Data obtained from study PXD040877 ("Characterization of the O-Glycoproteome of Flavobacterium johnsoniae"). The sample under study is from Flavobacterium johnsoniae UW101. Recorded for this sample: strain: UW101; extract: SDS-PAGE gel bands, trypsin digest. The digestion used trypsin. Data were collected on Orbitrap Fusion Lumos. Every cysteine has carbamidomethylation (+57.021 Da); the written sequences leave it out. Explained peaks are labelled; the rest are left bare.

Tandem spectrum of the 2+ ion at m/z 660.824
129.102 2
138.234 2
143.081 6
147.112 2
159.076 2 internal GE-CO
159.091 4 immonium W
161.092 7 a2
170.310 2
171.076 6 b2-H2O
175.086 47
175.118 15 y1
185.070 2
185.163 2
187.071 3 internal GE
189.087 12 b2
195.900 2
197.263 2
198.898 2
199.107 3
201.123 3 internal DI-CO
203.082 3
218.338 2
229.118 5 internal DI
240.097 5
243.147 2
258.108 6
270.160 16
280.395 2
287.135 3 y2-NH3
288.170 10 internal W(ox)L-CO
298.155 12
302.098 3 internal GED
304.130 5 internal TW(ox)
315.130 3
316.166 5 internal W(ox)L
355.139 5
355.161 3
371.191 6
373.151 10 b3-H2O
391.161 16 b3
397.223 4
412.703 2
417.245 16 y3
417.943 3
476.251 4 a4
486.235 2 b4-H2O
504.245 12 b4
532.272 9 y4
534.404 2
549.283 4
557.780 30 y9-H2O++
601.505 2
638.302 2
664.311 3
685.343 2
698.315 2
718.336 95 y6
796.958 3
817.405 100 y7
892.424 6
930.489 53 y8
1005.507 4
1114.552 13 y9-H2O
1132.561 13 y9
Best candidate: STW(ox)LVGEDIER
Certainty: fairly confident
Not ruled out: none
Molecular formula: C57H89N15O21; Matched intensity: 72%; Bond coverage: 7 of 10; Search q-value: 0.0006; From protein: Peptidase family M4, thermolysin (Fjoh_0886, A5FLJ5); Taxon: Flavobacterium johnsoniae; Order not shown by the fragments: S1-T2, G6-E7, I9-E10